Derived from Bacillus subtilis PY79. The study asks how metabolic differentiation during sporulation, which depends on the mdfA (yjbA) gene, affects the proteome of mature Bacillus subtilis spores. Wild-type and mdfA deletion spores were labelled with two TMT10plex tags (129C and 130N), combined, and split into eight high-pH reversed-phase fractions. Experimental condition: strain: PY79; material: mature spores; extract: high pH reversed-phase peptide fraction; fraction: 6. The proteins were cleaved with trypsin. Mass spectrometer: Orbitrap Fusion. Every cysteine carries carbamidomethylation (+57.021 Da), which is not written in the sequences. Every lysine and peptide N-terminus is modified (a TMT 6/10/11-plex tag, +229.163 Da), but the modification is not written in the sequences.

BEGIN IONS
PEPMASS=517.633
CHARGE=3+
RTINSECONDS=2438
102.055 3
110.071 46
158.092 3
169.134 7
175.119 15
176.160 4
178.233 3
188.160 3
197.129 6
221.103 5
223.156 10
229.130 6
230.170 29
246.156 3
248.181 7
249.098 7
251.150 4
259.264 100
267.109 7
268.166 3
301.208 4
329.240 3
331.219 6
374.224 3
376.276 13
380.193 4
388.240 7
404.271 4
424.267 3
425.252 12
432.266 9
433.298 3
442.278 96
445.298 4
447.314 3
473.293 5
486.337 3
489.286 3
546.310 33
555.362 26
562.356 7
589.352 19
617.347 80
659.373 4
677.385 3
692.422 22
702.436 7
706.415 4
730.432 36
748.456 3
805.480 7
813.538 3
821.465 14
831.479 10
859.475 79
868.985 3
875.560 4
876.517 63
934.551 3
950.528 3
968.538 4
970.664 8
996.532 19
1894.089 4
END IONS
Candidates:
  ASTGAIEHIPVAR (confidence 0.99)
Molecular formula: C65[13C]4H116N19[15N]O20; Calculated mass: 1549.8779 Da; Share of listed intensity explained: 68%; Cleavages seen: 11 of 12; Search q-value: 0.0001; Protein: Putative TrmH family tRNA/rRNA methyltransferase YacO (yacO, Q06753); Residues: 143-155; Taxon: Bacillus subtilis
Assigned peaks:
  102.06 imm(E)
  110.07 imm(H)
  158.09 y1-NH3
  169.13 int PV-CO
  175.12 y1
  197.13 int PV
  223.16 int HI-CO
  229.13 y2-NH3
  230.17 tag ion
  246.16 y2
  249.10 int EH-H2O
  251.15 int HI
  267.11 int EH
  268.17 int PVA
  301.21 b1
  380.19 int IEH
  388.24 b2
  424.27 y4-H2O
  425.25 y4-NH3
  442.28 y4
  489.29 b3
  546.31 b4
  555.36 y5
  589.35 a5
  617.35 b5
  692.42 y6
  702.44 a6
  730.43 b6
  821.47 y7
  831.48 a7
  859.48 b7
  934.55 y8
  968.54 a8
  996.53 b8